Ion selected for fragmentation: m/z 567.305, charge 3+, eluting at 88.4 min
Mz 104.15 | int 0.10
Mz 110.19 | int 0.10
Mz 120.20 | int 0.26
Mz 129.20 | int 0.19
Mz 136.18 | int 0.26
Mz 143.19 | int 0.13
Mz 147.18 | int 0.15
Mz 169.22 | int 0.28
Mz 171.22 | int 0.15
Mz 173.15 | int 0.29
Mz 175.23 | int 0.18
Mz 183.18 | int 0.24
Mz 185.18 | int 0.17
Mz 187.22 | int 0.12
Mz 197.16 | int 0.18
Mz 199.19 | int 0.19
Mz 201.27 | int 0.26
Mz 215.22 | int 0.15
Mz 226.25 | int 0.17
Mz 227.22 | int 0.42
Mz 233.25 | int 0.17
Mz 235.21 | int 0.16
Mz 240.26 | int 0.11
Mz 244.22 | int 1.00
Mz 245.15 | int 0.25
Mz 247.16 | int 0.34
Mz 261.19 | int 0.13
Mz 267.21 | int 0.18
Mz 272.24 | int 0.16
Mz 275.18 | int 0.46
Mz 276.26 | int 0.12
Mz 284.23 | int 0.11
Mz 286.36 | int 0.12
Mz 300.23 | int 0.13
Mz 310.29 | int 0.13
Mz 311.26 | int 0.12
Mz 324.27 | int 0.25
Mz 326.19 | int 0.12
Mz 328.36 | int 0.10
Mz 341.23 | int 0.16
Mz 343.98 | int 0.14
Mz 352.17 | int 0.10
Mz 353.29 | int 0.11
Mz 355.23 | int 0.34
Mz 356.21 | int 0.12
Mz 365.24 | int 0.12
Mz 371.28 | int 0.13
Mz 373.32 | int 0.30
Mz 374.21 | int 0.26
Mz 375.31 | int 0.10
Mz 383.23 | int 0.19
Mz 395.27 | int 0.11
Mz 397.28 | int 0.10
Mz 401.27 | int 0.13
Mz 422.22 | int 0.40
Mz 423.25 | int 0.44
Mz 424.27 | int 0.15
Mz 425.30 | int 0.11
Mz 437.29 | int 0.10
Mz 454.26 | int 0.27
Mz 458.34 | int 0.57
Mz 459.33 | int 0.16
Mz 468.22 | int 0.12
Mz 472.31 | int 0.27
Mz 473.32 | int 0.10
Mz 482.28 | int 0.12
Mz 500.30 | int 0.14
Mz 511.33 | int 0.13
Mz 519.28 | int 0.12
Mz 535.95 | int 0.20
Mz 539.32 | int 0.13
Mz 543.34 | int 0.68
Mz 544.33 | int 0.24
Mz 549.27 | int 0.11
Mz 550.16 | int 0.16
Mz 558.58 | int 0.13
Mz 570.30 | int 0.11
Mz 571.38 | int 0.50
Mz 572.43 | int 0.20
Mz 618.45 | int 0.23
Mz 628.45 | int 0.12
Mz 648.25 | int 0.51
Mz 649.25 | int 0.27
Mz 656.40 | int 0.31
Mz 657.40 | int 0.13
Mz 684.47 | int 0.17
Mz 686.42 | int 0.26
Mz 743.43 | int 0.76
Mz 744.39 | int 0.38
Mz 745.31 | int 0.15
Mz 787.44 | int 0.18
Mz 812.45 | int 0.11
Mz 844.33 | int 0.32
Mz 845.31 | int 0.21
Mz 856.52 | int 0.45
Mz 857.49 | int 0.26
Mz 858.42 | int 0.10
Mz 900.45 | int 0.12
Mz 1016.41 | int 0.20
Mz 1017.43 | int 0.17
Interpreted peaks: 244.22: y2; 743.43: y7; 543.34: y5; 648.25: b5; 275.18: b2; 856.52: y8; 422.22: b3; 744.39: y7 13C; 247.16: a2; 355.23: y3-H2O; 844.33: b7; 656.40: y6; 373.32: y3; 472.31: y4; 454.26: y4-H2O; 649.25: b5 13C; 857.49: y8 13C; 120.20: Imm-F; 544.33: y5 13C; 845.31: b7 13C; 147.18: y1; 657.40: y6 13C; 519.28: b4; 473.32: y4 13C
Best hit: ME[Methyl]FPEPVISIAVEPK [0.85]
PTMs: methylation on E2 | Theoretical neutral mass: 1698.8902 Da | Intensity explained: 39% | Bonds covered: 12 of 14 | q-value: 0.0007

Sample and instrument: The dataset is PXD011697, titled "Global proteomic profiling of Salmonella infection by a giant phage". Origin (species): Salmonella phage SPN3US. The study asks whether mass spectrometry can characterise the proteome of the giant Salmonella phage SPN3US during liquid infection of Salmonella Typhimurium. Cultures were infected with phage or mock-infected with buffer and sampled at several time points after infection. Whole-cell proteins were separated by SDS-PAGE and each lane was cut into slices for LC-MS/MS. Proteolysis: trypsin. What were the spectra measured on? Orbitrap Fusion Lumos. Fragment tolerance: 0.5 m/z.